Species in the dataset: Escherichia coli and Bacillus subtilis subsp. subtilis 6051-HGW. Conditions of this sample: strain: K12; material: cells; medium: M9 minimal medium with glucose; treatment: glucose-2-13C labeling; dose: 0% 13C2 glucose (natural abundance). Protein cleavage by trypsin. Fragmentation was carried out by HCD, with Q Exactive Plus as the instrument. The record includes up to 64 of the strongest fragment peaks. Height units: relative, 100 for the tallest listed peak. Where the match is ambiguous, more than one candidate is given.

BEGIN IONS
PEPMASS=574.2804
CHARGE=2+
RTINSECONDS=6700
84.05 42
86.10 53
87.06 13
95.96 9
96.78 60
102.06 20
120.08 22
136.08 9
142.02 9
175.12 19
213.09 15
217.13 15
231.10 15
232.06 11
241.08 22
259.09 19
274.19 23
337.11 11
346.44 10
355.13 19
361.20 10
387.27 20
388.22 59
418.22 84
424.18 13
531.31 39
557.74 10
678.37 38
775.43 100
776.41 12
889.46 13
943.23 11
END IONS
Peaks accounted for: y1 +R = 175.12 | y2 +W = 361.20 | y3 +G = 418.22 | y4 +L = 531.31 | y5 +F = 678.37 | y6 +P = 775.43 | y6(2+) = 388.22 | y7 +N = 889.46 | b2 +EE = 259.09 | b2-18 = 241.08 | b3-18 = 355.13 | a1 = 102.06 | a2 = 231.10 | imm E-18 = 84.05 | imm L/I = 86.10 | imm N = 87.06 | imm F = 120.08
Ranking:
1. EENPFLGWR (99%)
Modifications: none | Precursor error: +0.4 ppm | Matched intensity: 71% | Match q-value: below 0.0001 | From protein: Phosphoenolpyruvate-protein phosphotransferase (ptsI, P08839) | Position in protein: 350-358 | Protein's organism: Escherichia coli | Measured neutral mass: 1146.546 Da